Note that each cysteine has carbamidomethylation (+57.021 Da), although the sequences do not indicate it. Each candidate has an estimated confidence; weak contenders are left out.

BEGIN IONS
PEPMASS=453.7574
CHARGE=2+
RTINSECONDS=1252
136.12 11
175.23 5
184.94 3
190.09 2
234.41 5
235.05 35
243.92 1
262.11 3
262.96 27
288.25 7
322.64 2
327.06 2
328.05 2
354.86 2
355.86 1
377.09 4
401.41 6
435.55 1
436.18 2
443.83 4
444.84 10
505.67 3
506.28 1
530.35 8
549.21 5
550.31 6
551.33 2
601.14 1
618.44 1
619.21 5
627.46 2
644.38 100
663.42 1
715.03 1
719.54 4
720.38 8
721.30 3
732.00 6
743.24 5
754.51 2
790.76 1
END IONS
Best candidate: YVNEIIR
Assignment confidence: 0.99
Mods: none | Elemental formula: C41H67N11O12 | Theoretical neutral mass: 905.4971 Da | Matched intensity: 69% | Cleavages seen: 5 of 6 | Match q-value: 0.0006 | Order not fixed by the main ion series: Y1-V2
Fragment ions: y1 at 175.23 | y2 at 288.25 | y3 at 401.41 | y4 at 530.35 | y5 at 644.38 | b2 at 262.96 | b3 at 377.09 | b5 at 619.21 | a2 at 235.05 | parent-H2O^2+ at 444.84

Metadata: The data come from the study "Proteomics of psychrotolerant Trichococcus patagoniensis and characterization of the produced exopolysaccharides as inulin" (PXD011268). Species sampled: Trichococcus patagoniensis. The study examines cold adaptation in the psychrotolerant bacterium Trichococcus patagoniensis, which grows best at 30 °C but can grow below 0 °C and produces exopolysaccharide in the cold. Proteomes of cells grown at 0 °C and 30 °C were compared in quadruplicate cultures. Each sample was split into 4 gel slices, and the exopolysaccharide was characterised. Sample details: strain: DSM 18806T; material: cells; treatment: growth at 0 °C; extract: French press lysate, in-gel tryptic digest; fraction: gel slice d. Protein digestion was performed with trypsin. How were the spectra acquired? On LTQ Orbitrap, using CID. Expect fragment mass errors of up to 0.5 m/z.